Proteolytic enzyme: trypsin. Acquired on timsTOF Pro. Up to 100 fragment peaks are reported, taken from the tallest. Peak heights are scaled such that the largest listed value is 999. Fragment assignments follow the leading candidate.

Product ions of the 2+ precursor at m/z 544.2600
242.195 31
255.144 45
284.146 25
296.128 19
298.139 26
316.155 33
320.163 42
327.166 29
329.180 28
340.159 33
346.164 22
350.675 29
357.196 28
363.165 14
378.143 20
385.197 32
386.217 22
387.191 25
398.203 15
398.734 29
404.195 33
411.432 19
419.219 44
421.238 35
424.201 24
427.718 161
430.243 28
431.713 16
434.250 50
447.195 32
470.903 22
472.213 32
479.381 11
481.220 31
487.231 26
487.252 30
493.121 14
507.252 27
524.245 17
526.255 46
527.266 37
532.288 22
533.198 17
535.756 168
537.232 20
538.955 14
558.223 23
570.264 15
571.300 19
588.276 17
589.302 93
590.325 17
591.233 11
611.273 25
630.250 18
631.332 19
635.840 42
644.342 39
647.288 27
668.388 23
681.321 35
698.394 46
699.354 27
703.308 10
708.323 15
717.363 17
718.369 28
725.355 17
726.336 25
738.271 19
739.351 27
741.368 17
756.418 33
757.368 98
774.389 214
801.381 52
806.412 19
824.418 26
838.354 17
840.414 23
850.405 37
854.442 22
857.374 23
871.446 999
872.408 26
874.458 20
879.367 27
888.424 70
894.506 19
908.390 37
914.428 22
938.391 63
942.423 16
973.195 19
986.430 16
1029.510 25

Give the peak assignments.
296.128 → b3-H2O
340.159 → internal PGQG
350.675 → y6-NH3 2+
427.718 → y8-NH3 2+
487.231 → internal PGQGF
532.288 → y4
535.756 → precursor-NH3 2+
571.300 → y5-H2O
588.276 → internal PGQGFT
589.302 → y5
699.354 → y6-H2O
703.308 → b7
717.363 → y6
757.368 → y7-NH3
774.389 → y7
871.446 → y8

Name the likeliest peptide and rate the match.
- DTPGQGFTHK - 0.99